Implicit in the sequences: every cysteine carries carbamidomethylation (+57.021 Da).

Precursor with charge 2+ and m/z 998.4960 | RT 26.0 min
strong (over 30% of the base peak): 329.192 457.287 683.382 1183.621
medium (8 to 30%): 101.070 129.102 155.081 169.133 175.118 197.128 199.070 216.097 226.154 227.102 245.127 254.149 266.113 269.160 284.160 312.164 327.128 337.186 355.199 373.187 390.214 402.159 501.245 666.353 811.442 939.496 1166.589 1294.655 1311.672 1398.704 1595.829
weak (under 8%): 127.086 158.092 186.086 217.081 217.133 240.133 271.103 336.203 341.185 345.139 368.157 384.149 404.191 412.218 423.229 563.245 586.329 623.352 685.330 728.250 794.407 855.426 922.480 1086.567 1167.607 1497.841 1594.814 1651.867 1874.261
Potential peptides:
* DTQGPVSQPFQQPEKPGR, probability 99%
Formula: C86H134N26O29
Calculated mass: 1994.9810 Da
Error: -1.8 ppm
Assigned peaks:
101.070	immonium Q
127.086	GP-CO internal
155.081	GP internal
158.092	y1-NH3
169.133	PV-CO internal
175.118	y1
186.086	QG internal
197.128	PV internal
199.070	b2-H2O
216.097	SQ internal
217.081	b2
217.133	PF-CO internal
226.154	KP internal
227.102	PE internal
245.127	PF internal
254.149	GPV internal
284.160	PVS internal
312.164	y3-NH3
327.128	b3-H2O
329.192	y3
337.186	PEK-H2O internal
345.139	b3
355.199	PEK internal
373.187	QPF internal
384.149	b4-H2O
402.159	b4
404.191	FQQ internal
412.218	PVSQ internal
457.287	y4
501.245	QPFQ internal
586.329	y5
666.353	y6-NH3
683.382	y6
794.407	y7-NH3
811.442	y7
922.480	y8-NH3
939.496	y8
1086.567	y9
1166.589	y10-NH3
1183.621	y10
1294.655	y11-NH3
1311.672	y11
1398.704	y12
1594.814	y14
1595.829	y14 isotope
1651.867	y15

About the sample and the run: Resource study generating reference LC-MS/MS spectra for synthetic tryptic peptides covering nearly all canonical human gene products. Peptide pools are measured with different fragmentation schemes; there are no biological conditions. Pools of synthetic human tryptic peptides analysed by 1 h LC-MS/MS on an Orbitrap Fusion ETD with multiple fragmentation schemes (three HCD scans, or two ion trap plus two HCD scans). The sample: run type: standard. Peptide fragmentation: HCD. No biological sample was used; the peptides were synthesised.